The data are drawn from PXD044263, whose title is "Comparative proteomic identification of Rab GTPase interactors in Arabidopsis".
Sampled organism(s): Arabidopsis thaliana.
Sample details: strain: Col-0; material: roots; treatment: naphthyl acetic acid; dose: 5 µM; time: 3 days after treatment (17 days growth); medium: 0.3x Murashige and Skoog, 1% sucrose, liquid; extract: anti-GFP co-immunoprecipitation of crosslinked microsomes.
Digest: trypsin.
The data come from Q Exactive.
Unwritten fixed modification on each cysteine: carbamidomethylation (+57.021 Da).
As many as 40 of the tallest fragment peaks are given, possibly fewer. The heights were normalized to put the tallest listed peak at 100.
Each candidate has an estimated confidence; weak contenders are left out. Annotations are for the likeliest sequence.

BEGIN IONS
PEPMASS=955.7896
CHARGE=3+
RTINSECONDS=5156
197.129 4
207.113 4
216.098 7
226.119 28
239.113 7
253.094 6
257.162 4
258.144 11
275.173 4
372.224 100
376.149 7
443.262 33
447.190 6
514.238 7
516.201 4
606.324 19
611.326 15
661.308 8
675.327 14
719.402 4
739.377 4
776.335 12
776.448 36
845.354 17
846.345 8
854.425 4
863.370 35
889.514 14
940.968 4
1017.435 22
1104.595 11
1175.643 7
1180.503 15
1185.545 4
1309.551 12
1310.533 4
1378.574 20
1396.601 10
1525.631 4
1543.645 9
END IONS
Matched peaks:
ion	m/z
y(2)+	275.173
y(3)+	372.224
y(4)+	443.262
y(5)+	606.324
y(6)+	719.402
y(8)+	889.514
y(10)+	1104.595
y(11)+	1175.643
b(2)+	239.113
b(5)+	514.238
b(6)+	661.308
b(7)+	776.335
b(8)+	863.370
b(10)+	1017.435
b(11)+	1180.503
b(12)+	1309.551
b(14)+	1543.645
y(2)-H2O+	257.162
y(2)-NH3+	258.144
b(8)-H2O+	845.354
b(13)-H2O+	1378.574
b(14)-H2O+	1525.631
int. SQ	216.098
int. PQ	226.119
int. FDSP	447.190
Suggested sequence: HTGFAFDSPGYESFFASQLGIYAPQK (99%)
PTMs: none; Elemental formula: C135H185N31O39; Monoisotopic mass: 2864.3446 Da; Precursor error: +0.8 ppm; Share of listed intensity explained: 77%; Protein match: Phospholipid-transporting ATPase 3 (ALA3, Q9XIE6); Location: 1169-1194; Organism: Arabidopsis thaliana; Residues whose order the peaks leave open: H1-T2, G3-A5, P9-G10, S13-F14, S17-Q18, L19-G20, Q25-K26